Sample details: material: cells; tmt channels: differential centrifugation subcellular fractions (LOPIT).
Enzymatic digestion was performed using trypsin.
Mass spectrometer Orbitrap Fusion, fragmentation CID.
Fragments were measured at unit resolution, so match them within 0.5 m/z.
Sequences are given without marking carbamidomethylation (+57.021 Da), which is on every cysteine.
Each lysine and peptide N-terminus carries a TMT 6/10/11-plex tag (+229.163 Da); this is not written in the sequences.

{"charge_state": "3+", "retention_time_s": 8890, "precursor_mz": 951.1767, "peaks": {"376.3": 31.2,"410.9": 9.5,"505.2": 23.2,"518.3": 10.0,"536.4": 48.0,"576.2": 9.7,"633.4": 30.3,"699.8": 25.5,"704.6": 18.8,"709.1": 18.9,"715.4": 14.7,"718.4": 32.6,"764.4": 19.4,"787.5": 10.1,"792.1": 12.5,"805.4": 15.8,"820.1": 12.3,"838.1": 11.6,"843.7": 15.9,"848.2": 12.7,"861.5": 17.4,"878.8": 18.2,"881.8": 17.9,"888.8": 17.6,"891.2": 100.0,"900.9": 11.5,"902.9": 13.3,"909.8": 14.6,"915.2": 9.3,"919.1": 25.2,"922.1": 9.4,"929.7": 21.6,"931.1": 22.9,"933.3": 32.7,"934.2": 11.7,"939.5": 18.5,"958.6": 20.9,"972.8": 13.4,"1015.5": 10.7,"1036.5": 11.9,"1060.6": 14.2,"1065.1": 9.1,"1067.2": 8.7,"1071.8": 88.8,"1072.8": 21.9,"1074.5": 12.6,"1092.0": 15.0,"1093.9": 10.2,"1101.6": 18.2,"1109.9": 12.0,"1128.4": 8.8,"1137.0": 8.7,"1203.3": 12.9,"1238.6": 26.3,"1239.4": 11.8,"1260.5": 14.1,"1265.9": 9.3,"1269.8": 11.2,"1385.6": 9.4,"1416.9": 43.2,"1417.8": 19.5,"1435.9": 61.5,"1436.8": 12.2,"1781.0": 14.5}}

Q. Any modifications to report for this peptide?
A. No, none.

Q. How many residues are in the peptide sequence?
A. The peptide has 21 residues.

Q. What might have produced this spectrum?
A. LSTAIDQLPTFPEFEQTAQEK
Estimated confidence: 0.99
Also possible: none close

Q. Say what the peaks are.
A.
- y1, 376.3
- y2, 505.2
- b8^2, 536.4
- y3, 633.4
- y4, 704.6
- b11^2, 709.1
- b5, 715.4
- y10^2, 718.4
- y5-H2O, 787.5
- y11^2, 792.1
- y5, 805.4
- y13^2, 891.2
- y6, 933.3
- y6 isotope, 934.2
- b7, 958.6
- b8, 1071.8
- b8 isotope, 1072.8
- b17^2, 1074.5
- b20^2, 1238.6
- b10, 1269.8
- b11, 1416.9
- b11 isotope, 1417.8
- y10, 1435.9
- y10 isotope, 1436.8
- y13, 1781.0